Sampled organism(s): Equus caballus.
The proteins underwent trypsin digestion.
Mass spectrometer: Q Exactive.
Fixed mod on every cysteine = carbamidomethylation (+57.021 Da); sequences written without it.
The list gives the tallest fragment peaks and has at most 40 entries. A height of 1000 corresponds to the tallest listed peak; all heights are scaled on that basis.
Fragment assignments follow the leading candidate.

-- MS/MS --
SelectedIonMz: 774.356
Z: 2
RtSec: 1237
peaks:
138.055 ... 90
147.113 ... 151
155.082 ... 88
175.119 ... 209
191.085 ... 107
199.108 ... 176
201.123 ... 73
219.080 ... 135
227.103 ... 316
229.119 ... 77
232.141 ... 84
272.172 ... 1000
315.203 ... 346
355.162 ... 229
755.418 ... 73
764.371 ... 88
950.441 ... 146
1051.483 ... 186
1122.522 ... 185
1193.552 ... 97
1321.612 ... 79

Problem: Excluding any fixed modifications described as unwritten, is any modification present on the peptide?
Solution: None.

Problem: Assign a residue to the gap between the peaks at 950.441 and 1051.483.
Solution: The gap is 101.042, which matches threonine (T), residue mass 101.048.

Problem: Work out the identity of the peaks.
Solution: y1 +R at 175.119 | y2 +G at 232.141 | y7 at 764.371 | y9 +GE at 950.441 | y10 +T at 1051.483 | y11 +A at 1122.522 | y12 +A at 1193.552 | y13 +Q at 1321.612 | b2 +PE at 227.103 | b3 +Q at 355.162 | a2 at 199.108 | internal TV at 201.123

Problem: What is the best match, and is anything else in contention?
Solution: PEQAATGECTATVGR (0.99)

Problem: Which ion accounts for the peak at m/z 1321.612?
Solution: That peak, m/z 1321.612, is y13: the last 13 residues (QAATGECTATVGR), charge 1+.

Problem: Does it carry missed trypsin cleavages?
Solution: Zero missed sites.

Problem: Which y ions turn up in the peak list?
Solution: y1, y2, y7, y9, y10, y11, y12 and y13.

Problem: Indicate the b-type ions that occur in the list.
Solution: b2 and b3.